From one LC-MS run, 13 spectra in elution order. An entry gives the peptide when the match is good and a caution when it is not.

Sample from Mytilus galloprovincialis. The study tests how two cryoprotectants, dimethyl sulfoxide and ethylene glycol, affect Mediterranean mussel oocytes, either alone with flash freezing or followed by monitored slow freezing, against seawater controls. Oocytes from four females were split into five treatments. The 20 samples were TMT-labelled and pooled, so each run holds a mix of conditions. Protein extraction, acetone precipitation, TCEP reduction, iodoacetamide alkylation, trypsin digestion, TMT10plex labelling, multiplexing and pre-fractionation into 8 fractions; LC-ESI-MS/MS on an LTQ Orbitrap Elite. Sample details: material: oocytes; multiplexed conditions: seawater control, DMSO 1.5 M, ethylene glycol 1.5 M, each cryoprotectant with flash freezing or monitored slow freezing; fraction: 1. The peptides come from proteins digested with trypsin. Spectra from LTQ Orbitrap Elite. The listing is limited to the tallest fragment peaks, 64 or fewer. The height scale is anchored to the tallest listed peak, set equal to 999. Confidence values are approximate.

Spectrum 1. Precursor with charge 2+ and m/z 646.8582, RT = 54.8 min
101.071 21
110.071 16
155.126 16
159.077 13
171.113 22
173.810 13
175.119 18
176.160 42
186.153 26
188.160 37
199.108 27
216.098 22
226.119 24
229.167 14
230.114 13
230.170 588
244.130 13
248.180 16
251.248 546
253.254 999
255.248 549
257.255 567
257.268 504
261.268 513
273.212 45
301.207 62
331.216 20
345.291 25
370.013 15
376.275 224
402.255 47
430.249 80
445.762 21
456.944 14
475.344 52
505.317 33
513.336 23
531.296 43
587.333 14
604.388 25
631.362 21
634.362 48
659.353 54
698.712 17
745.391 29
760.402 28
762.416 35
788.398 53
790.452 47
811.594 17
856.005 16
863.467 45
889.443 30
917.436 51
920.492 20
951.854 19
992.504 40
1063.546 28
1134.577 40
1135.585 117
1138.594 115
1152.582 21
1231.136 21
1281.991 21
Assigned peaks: 376.275: y1 +K(+229.16), 505.317: y2 +E, 634.362: y3 +E, 762.416: y4 +Q, 863.467: y5 +T, 992.504: y6 +E, 301.207: b1 +(+229.16)-A, 430.249: b2 +E, 531.296: b3 +T, 659.353: b4 +Q, 788.398: b5 +E, 917.436: b6 +E, 745.391: y4-17, 273.212: a1, 402.255: a2, 631.362: a4, 760.402: a5, 889.443: a6, 101.071: imm(Q), 230.170: cleaved tag
Best match: (+229.16)-AETQEEK(+229.16) - strong
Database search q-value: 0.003; Stretches of unproven order: none

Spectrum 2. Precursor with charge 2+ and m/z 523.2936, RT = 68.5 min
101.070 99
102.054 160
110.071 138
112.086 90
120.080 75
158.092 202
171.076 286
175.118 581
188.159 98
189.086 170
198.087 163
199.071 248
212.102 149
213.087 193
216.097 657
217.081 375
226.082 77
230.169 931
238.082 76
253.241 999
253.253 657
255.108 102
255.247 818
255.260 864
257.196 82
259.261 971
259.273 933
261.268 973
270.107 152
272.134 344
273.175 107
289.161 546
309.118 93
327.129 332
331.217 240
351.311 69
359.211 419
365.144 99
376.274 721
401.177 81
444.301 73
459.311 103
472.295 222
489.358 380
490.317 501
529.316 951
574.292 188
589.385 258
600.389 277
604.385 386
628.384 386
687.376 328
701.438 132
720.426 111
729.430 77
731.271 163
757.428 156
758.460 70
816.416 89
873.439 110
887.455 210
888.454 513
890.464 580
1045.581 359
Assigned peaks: 175.118: y1 +R, 289.161: y2 +N, 574.292: y5 +GVE, 687.376: y6 +L, 359.211: b1 +(+229.16)-E, 472.295: b2 +L, 529.316: b3 +G, 628.384: b4 +V, 757.428: b5 +E, 158.092: y1-17, 272.134: y2-17, 401.177: y3-17, 331.217: a1, 444.301: a2, 600.389: a4, 729.430: a5, 1045.581: precursor, 102.054: imm(E), 112.086: imm(R-17), 230.169: cleaved tag
Best match: (+229.16)-ELGVENR - strong
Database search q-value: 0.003; Stretches of unproven order: none

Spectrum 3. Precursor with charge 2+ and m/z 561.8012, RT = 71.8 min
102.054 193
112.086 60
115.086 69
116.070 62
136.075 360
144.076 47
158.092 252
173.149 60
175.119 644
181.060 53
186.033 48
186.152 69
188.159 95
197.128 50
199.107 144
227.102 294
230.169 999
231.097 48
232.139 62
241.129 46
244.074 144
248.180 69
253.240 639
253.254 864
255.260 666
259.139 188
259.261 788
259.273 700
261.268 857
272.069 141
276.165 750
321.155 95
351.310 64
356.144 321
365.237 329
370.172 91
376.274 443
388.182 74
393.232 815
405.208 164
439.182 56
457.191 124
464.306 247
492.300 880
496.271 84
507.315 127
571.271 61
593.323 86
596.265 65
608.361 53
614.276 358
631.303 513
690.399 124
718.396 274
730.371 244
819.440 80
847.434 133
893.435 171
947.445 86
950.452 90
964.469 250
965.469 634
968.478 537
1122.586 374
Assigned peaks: 175.119: y1 +R, 276.165: y2 +T, 405.208: y3 +E, 631.303: y5 +PE, 730.371: y6 +V, 393.232: b1 +(+229.16)-Y, 492.300: b2 +V, 718.396: b4 +PE, 847.434: b5 +E, 158.092: y1-17, 259.139: y2-17, 388.182: y3-17, 614.276: y5-17, 365.237: a1, 464.306: a2, 690.399: a4, 819.440: a5, 356.144: int(PEE), 457.191: int(PEET), 102.054: imm(E), 112.086: imm(R-17), 136.075: imm(Y), 230.169: cleaved tag
Best match: (+229.16)-YVPEETR - moderate

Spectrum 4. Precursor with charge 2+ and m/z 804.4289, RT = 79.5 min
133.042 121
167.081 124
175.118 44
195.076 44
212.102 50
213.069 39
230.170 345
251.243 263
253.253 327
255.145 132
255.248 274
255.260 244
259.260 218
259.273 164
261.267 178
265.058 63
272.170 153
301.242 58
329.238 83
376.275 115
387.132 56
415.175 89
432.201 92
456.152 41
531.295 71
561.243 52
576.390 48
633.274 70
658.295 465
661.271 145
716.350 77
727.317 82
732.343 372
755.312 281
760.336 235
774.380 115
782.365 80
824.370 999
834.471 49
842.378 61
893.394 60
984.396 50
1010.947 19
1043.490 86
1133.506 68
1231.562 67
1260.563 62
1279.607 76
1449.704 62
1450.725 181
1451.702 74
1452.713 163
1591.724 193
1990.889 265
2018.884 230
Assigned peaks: 376.275: y1 +K(+229.16), 576.390: y3 +TV, 834.471: y5 +EE, 1279.607: y9, 329.238: b1 +(+229.16)-V, 531.295: b3 +SD, 774.380: b5 +QD, 1133.506: b8 +EET, 301.242: a1, 230.170: cleaved tag
Best match: (+229.16)-VSDQDEETVK(+229.16) - moderate

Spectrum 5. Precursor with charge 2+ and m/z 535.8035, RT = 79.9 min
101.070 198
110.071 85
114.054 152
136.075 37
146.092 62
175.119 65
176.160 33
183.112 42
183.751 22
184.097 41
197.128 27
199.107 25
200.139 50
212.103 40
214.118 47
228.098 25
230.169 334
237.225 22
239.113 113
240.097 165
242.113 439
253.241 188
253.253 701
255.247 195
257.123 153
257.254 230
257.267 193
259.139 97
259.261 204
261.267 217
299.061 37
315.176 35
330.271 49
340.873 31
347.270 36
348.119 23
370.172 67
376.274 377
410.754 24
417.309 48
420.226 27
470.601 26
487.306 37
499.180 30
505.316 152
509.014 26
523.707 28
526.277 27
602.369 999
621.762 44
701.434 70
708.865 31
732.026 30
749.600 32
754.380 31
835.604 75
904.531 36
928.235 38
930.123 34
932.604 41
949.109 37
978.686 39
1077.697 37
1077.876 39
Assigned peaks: 376.274: y1 +K(+229.16), 505.316: y2 +E, 602.369: y3 +P, 701.434: y4 +V, 114.054: b1 +(+42.01)-A, 242.113: b2 +Q, 370.172: b3 +Q, 487.306: y2-18, 214.118: a2, 101.070: imm(Q), 230.169: cleaved tag
Best match: (+42.01)-AQQVPEK(+229.16) - strong
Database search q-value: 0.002; Stretches of unproven order: none

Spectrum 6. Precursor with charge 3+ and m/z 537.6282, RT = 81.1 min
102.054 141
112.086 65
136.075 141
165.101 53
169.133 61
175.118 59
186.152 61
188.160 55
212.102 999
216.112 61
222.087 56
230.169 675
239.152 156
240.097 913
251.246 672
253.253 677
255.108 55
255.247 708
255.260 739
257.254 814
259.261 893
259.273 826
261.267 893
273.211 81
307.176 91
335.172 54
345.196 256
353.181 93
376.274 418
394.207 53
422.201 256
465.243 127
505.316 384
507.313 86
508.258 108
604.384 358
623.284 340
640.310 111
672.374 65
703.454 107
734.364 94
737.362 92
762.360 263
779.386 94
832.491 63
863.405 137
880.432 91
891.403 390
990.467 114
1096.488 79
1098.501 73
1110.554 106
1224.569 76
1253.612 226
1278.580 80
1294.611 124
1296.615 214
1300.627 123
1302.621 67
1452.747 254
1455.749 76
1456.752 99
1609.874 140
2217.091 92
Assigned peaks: 376.274: y1 +K(+229.16), 505.316: y2 +E, 604.384: y3 +V, 703.454: y4 +V, 832.491: y5 +E, 345.196: b1 +(+229.16)-D, 508.258: b2 +Y, 623.284: b3 +D, 779.386: b4 +R, 762.360: b4-17, 891.403: b5-17, 990.467: b6-17, 102.054: imm(E), 112.086: imm(R-17), 136.075: imm(Y), 230.169: cleaved tag
Best match: (+229.16)-DYDREVVEK(+229.16) - very strong
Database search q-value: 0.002; Stretches of unproven order: none

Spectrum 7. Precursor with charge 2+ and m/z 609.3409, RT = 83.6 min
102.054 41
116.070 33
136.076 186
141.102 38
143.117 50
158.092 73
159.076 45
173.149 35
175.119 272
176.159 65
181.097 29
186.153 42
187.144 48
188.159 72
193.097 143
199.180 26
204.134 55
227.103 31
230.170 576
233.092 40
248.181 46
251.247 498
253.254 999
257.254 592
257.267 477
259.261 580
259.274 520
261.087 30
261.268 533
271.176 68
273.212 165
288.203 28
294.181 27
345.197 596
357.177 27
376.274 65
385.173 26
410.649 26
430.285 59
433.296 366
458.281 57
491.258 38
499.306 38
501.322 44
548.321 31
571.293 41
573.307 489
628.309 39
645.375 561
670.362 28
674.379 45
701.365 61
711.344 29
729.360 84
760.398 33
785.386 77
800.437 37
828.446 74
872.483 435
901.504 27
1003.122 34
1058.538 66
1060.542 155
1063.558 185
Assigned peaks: 376.274: y1 +K(+229.16), 433.296: y2 +G, 548.321: y3 +D, 645.375: y4 +P, 760.398: y5 +D, 345.197: b1 +(+229.16)-D, 458.281: b2 +I, 573.307: b3 +D, 670.362: b4 +P, 785.386: b5 +D, 430.285: a2, 230.170: cleaved tag
Best match: (+229.16)-DIDPDGK(+229.16) - strong
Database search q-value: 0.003; Stretches of unproven order: none

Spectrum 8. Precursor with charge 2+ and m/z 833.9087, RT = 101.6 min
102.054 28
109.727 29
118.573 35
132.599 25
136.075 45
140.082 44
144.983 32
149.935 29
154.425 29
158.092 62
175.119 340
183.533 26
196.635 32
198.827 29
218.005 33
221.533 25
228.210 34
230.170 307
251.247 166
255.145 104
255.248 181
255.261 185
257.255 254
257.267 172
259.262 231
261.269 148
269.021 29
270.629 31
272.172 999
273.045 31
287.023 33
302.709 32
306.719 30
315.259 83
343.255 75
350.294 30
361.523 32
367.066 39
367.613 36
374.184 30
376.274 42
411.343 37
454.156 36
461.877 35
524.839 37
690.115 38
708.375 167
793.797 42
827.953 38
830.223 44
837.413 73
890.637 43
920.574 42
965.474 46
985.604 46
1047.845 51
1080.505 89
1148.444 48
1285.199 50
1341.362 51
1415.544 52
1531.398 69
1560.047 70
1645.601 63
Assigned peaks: 175.119: y1 +R, 272.172: y2 +P, 343.255: b1 +(+229.16)-L, 708.375: b4 +YSD, 837.413: b5 +E, 965.474: b6 +Q, 1080.505: b7 +D, 158.092: y1-17, 255.145: y2-17, 315.259: a1, 102.054: imm(E), 136.075: imm(Y), 230.170: cleaved tag
Best match: (+229.16)-LYSDEQDSIDPR - strong
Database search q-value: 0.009; Stretches of unproven order: Y2-D4, S8-D10

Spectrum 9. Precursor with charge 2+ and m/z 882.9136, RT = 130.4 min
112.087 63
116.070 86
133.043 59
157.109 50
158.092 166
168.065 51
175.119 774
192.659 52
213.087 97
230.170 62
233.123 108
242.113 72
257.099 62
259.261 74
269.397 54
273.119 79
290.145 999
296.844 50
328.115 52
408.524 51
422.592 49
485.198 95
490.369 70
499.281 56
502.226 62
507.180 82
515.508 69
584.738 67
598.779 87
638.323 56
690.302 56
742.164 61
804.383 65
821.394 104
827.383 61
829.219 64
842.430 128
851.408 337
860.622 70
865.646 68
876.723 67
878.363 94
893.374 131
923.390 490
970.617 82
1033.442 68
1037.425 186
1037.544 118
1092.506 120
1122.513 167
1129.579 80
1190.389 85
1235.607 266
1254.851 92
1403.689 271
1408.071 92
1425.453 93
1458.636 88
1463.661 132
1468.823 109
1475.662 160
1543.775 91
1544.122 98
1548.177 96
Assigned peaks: no assignments
Best match: unknown

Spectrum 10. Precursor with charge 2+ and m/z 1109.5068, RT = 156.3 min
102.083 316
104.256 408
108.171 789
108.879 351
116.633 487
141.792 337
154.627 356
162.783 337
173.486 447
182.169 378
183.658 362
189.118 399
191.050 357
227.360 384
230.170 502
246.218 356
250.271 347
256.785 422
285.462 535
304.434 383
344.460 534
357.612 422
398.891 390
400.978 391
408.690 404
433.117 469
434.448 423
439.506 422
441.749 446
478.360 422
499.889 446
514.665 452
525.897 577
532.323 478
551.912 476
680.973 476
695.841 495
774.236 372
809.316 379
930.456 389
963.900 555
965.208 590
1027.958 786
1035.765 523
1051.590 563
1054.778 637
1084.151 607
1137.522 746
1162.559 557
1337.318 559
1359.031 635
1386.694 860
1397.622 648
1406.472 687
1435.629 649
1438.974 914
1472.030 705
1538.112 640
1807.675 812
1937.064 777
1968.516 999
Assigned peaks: no assignments
Best match: no confident match

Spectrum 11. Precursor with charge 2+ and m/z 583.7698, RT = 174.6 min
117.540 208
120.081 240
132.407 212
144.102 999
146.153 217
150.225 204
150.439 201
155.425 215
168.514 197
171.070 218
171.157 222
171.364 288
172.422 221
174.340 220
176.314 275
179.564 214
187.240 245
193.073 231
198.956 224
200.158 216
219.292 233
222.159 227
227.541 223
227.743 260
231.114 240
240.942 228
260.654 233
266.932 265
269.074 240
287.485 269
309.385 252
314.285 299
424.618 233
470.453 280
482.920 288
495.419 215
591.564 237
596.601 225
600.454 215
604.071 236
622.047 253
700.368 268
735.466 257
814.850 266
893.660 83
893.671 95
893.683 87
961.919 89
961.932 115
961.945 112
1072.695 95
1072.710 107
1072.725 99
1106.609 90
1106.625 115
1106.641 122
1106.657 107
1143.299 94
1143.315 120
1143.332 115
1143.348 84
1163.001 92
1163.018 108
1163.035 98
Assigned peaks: no assignments
Best match: unassigned

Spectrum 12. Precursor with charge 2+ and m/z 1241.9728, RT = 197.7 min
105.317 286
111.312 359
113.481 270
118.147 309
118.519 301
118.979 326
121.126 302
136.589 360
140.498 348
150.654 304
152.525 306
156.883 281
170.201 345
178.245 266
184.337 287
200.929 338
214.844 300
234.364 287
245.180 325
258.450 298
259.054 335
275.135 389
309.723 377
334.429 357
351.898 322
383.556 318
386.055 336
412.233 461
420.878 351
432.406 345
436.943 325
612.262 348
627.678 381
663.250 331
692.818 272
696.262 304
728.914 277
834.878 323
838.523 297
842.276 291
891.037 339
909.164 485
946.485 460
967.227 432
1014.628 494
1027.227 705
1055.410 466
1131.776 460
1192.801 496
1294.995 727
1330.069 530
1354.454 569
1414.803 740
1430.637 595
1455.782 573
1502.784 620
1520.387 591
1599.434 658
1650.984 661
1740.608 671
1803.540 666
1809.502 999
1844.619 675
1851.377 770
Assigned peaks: no assignments
Best match: unknown

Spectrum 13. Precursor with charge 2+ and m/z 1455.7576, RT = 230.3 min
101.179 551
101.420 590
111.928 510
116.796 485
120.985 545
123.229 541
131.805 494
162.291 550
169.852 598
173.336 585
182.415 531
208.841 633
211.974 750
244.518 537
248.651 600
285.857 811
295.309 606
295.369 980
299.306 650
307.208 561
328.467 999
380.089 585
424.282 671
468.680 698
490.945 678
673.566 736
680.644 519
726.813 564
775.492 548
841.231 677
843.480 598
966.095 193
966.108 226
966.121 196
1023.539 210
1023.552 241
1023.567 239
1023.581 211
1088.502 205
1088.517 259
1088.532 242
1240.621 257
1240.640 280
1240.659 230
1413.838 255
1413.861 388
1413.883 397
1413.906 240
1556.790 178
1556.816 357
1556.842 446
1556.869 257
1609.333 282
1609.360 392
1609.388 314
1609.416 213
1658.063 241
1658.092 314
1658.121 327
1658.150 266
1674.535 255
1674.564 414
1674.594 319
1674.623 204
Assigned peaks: no assignments
Best match: not identified